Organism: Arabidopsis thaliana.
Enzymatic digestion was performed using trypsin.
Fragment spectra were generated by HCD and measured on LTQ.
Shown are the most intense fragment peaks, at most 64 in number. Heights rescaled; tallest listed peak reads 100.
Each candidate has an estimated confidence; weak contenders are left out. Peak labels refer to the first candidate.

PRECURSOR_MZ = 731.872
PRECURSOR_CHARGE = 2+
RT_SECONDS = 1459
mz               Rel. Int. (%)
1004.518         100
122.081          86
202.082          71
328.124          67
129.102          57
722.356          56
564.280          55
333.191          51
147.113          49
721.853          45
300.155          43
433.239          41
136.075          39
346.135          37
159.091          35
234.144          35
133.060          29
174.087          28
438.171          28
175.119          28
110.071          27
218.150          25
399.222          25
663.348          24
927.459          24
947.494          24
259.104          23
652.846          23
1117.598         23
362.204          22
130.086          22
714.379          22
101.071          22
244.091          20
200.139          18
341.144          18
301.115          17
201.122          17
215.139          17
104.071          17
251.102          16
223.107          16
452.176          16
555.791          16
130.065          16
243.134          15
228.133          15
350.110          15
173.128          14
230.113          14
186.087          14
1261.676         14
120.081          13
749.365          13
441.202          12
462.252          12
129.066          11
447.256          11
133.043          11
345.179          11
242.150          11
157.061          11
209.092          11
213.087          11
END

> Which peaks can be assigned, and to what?
- y10, 1004.518
- b2, 202.082
- b4-H2O, 328.124
- y1-H2O, 129.102
- y5, 564.280
- y1, 147.113
- y4, 433.239
- b4, 346.135
- y2, 234.144
- a2, 174.087
- y6, 663.348
- y9, 947.494
- b3, 259.104
- y11, 1117.598
- y3, 362.204
- y1-NH3, 130.086
- Q immonium, 101.071
- int IGG, 228.133
- y3-NH3, 345.179

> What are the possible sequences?
NSGSIGGNLVMAQSK [firm, 99%]

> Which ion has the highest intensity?
The peak at m/z 1004.518 is the ion y10, which here means the last 10 residues (GGNLVMAQSK), charge 1+.

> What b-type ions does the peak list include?
b2, b3 and b4.